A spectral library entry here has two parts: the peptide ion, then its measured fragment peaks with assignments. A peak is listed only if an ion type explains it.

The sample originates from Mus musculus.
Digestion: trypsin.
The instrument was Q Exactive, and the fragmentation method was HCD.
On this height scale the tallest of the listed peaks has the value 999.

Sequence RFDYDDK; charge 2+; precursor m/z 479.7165
84.082 ... 623 (immonium K-NH3);
88.040 ... 122 (immonium D);
101.108 ... 42 (immonium K);
112.088 ... 32 (immonium R-NH3);
120.082 ... 15 (immonium F);
129.103 ... 645 (y1-H2O);
130.087 ... 507 (y1-NH3);
136.076 ... 631 (immonium Y);
147.113 ... 728 (y1);
244.129 ... 109 (y2-H2O);
245.112 ... 105 (y2-NH3);
262.140 ... 999 (y2);
359.160 ... 10 (y3-H2O);
377.166 ... 33 (y3);
402.177 ... 57 (b3-NH3);
419.205 ... 342 (b3);
470.715 ... 63 (precursor-H2O^2);
471.208 ... 69 (precursor-NH3^2);
540.230 ... 79 (y4);
554.275 ... 11 (a4);
582.269 ... 89 (b4);
680.270 ... 103 (b5-NH3);
697.295 ... 704 (b5);
812.322 ... 144 (b6)
ID confidence: 90%

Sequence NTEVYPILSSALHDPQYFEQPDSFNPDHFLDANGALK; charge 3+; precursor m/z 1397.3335
327.130 ... 142 (b3-H2O);
330.165 ... 39 (internal-TEV);
345.141 ... 549 (b3);
388.255 ... 45 (y4);
426.199 ... 142 (b4-H2O);
427.184 ... 64 (b4-NH3);
444.209 ... 817 (b4);
573.337 ... 293 (y6);
589.264 ... 174 (b5-H2O);
590.250 ... 64 (b5-NH3);
607.273 ... 207 (b5);
649.334 ... 57 (y12^2);
688.359 ... 47 (y7);
704.322 ... 49 (b6);
706.358 ... 46 (y13^2);
801.449 ... 35 (y8);
817.411 ... 45 (b7);
823.411 ... 257 (y15^2);
929.443 ... 361 (y17^2);
948.516 ... 52 (y9);
984.957 ... 85 (y18-NH3^2);
1017.515 ... 39 (b9);
1085.584 ... 299 (y10);
1282.616 ... 73 (y34^3);
1297.655 ... 365 (y12);
1317.103 ... 67 (y23-NH3^2);
1325.617 ... 498 (y23^2);
1383.137 ... 127 (y24^2);
1391.662 ... 342 (precursor-NH3^3);
1411.708 ... 159 (y13);
1425.739 ... 59 (b13);
1451.661 ... 191 (y25^2);
1508.208 ... 46 (y26^2);
1540.767 ... 247 (b14);
1587.227 ... 149 (y28^2);
1630.762 ... 219 (y29^2);
1645.806 ... 169 (y15);
1687.295 ... 142 (y30^2);
1743.855 ... 51 (y31^2);
1783.857 ... 223 (y32-NH3^2);
1792.359 ... 999 (y32^2);
1857.879 ... 254 (y17);
1873.889 ... 342 (y33^2);
1923.408 ... 70 (y34^2);
2650.208 ... 234 (y23)
ID confidence: 99%

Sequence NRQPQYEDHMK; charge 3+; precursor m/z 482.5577
101.072 ... 44 (immonium Q);
102.056 ... 61 (immonium E);
110.072 ... 195 (immonium H);
129.103 ... 187 (y1-H2O);
130.087 ... 115 (y1-NH3);
136.076 ... 442 (immonium Y);
147.113 ... 171 (y1);
198.124 ... 37 (internal-QP-CO);
200.109 ... 44 (b3^2);
208.110 ... 59 (y3^2);
225.098 ... 33 (internal-DH-CO);
226.121 ... 201 (internal-QP);
240.123 ... 36 (b4-NH3^2);
245.077 ... 15 (internal-ED);
248.636 ... 108 (b4^2);
253.094 ... 70 (internal-DH);
254.125 ... 123 (b2-NH3);
265.623 ... 34 (y4^2);
269.107 ... 74 (internal-HM);
271.152 ... 274 (b2);
278.154 ... 99 (y2);
304.152 ... 29 (b5-NH3^2);
312.665 ... 81 (b5^2);
321.140 ... 26 (y5-H2O^2);
364.127 ... 50 (internal-EDH-H2O);
371.215 ... 99 (a3);
382.137 ... 71 (internal-EDH);
382.185 ... 72 (b3-NH3);
384.134 ... 50 (internal-DHM);
399.211 ... 999 (b3);
411.677 ... 39 (y6^2);
415.213 ... 230 (y3);
476.885 ... 52 (precursor-NH3^3);
479.237 ... 28 (b4-NH3);
496.265 ... 66 (b4);
512.230 ... 30 (y4-H2O);
513.175 ... 37 (internal-EDHM);
524.228 ... 60 (y8^2);
530.240 ... 187 (y4);
576.245 ... 14 (b9-NH3^2);
596.325 ... 42 (a5);
607.295 ... 40 (b5-NH3);
624.323 ... 307 (b5);
641.270 ... 130 (y5-H2O);
657.805 ... 35 (y10-NH3^2);
659.283 ... 312 (y5);
666.312 ... 44 (y10^2);
759.388 ... 15 (a6);
787.380 ... 27 (b6);
822.346 ... 565 (y6);
933.379 ... 128 (y7-NH3);
950.404 ... 30 (y7);
1031.451 ... 35 (b8)
ID confidence: 99%